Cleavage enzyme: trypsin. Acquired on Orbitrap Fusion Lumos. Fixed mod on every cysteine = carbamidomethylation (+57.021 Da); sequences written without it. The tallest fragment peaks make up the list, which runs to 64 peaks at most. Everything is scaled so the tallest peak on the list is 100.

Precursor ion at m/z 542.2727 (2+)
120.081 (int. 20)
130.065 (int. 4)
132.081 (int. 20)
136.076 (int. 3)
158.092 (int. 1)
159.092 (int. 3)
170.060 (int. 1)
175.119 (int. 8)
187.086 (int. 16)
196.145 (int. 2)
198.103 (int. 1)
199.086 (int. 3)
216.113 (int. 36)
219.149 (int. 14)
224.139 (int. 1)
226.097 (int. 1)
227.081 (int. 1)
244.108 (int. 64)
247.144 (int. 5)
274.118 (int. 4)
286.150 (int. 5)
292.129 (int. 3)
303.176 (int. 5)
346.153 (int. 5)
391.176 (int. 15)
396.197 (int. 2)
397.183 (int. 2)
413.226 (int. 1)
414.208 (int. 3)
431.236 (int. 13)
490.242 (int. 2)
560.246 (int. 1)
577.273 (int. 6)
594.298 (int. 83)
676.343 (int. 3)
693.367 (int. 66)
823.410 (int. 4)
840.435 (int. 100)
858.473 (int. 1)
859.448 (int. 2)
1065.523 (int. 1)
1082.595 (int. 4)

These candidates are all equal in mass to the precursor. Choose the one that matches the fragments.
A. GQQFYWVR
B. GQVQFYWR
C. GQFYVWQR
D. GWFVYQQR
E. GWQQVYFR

Choice D, GWFVYQQR. Count of matched b and y ions: 1 for A, 1 for B, 2 for C, 9 for D and 3 for E.

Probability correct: 0.99
Peak labels: 840.435 is y6; 594.298 is y4; 693.367 is y5; 244.108 is b2; 216.113 is a2; 120.081 is imm F; 391.176 is b3; 219.149 is int. FV-CO; 431.236 is y3; 175.119 is y1; 577.273 is y4-NH3; 303.176 is y2; 286.150 is y2-NH3; 247.144 is int. FV; 823.410 is y6-NH3; 414.208 is y3-NH3; 292.129 is int. YQ; 159.092 is imm W; 136.076 is imm Y; 676.343 is y5-NH3; 490.242 is b4; 226.097 is b2-H2O; 158.092 is y1-NH3; 413.226 is y3-H2O